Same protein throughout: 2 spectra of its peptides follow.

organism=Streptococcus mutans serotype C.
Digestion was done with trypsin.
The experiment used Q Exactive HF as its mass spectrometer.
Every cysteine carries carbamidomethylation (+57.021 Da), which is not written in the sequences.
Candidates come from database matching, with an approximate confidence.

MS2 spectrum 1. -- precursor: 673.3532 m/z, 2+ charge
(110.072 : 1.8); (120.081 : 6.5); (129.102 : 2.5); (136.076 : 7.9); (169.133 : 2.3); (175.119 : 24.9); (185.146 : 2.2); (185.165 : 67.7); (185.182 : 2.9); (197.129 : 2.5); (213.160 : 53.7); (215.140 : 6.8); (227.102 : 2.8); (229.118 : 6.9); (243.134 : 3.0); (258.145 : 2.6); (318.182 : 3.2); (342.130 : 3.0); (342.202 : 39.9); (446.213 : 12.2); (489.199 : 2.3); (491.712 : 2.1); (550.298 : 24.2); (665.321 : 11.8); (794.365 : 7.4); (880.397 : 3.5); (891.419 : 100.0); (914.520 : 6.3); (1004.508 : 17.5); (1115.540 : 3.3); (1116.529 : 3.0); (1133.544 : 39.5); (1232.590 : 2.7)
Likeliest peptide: LVELPEDFLDR
ID confidence: 99%
Fragment ions:
| m/z | ion |
|---|---|
| 891.42 | y7 |
| 185.17 | a2 |
| 213.16 | b2 |
| 342.20 | b3 |
| 1133.54 | y9 |
| 175.12 | y1 |
| 550.30 | y4 |
| 1004.51 | y8 |
| 446.21 | y7 2+ |
| 665.32 | y5 |
| 794.37 | y6 |
| 229.12 | int(VE) |
| 215.14 | int(EL-CO) |
| 120.08 | imm. F |
| 1115.54 | y9-H2O |
| 243.13 | int(EL) |
| 342.13 | int(PED) |
| 1116.53 | y9-NH3 |
| 227.10 | int(PE) |
| 489.20 | int(PEDF) |

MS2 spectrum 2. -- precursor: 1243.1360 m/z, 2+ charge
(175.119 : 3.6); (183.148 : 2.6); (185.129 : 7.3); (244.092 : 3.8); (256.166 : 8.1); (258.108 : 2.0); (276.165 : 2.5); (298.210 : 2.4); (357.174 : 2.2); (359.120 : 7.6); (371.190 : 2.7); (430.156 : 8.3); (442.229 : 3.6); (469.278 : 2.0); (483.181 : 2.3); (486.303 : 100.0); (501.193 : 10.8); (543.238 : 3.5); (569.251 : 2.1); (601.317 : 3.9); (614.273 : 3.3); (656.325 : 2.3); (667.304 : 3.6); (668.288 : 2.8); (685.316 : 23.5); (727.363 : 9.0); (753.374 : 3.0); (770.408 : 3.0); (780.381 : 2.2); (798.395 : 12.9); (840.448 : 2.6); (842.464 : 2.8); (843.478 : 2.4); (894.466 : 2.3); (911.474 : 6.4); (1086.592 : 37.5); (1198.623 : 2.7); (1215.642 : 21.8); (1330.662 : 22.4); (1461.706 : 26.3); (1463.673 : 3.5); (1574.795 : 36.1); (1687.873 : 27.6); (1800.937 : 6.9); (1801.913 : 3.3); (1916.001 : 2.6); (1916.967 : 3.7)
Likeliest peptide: ALAADQDIILMDEPFGALDPITR
ID confidence: 99%
Fragment ions:
| m/z | ion |
|---|---|
| 486.30 | y4 |
| 1086.59 | y10 |
| 1574.80 | y14 |
| 1687.87 | y15 |
| 1461.71 | y13 |
| 685.32 | b7 |
| 1330.66 | y12 |
| 1215.64 | y11 |
| 798.40 | b8 |
| 430.16 | int(ADQD) |
| 256.17 | b3 |
| 359.12 | int(DQD) |
| 185.13 | b2 |
| 1800.94 | y16 |
| 911.47 | b9 |
| 244.09 | int(DQ) |
| 667.30 | b7-H2O |
| 442.23 | b5 |
| 175.12 | y1 |
| 770.41 | a8 |
| 842.46 | y8 |
| 668.29 | b7-NH3 |
| 371.19 | int(LAAD) |
| 1198.62 | y11-NH3 |
| 1916.00 | y17 |
| 276.17 | y2 |
| 894.47 | b9-NH3 |
| 780.38 | b8-H2O |
| 357.17 | int(QDI) |
| 469.28 | y4-NH3 |
| 258.11 | int(AAD) |

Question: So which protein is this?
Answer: Quaternary amine transport ATP-binding protein (IGS65_007385, A0AAX1K1G4).

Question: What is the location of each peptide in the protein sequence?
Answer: LVELPEDFLDR (125-135), ALAADQDIILMDEPFGALDPITR (153-175).

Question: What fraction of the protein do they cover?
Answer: The sequence coverage is 34 of 383 residues, equal to 9%.